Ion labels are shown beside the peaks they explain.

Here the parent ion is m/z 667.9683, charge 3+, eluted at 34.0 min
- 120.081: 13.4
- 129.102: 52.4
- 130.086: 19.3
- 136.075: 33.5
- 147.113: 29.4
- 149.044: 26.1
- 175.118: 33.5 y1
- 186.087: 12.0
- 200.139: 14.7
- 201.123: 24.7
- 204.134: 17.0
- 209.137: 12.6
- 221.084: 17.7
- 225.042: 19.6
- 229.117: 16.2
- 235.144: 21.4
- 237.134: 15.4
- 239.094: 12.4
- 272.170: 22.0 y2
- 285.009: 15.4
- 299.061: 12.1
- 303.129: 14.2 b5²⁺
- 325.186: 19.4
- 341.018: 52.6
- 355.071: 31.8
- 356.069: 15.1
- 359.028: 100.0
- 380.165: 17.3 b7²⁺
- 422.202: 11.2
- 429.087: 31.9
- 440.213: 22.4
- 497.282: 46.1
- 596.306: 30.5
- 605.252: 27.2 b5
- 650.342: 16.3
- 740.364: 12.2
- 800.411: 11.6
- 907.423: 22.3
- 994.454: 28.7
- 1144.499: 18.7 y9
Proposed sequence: RM(ox)PGM(ox)PGVDNDNWEVPR (90%)
Elemental formula: C83H128N26O28S2
Theoretical neutral mass: 2000.8833 Da
Mass error: -0.1 ppm
Backbone bonds with an ion: 5 of 16
Observed mass: 2000.883 Da

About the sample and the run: Species sampled: Arabidopsis thaliana. The study examines how Rubisco large subunit (RbcL) in Arabidopsis is processed at its N-terminus by chloroplast aminopeptidases (MetAP1C, AMPP2) and the acetyltransferase GNAT7. It asks how disrupting this pathway affects Rubisco assembly, stimulation and stability. This dataset is a quantitative proteome analysis related to AMPP2. Digest: trypsin. Peptides were fragmented with HCD and the spectra were recorded on Orbitrap Exploris 480.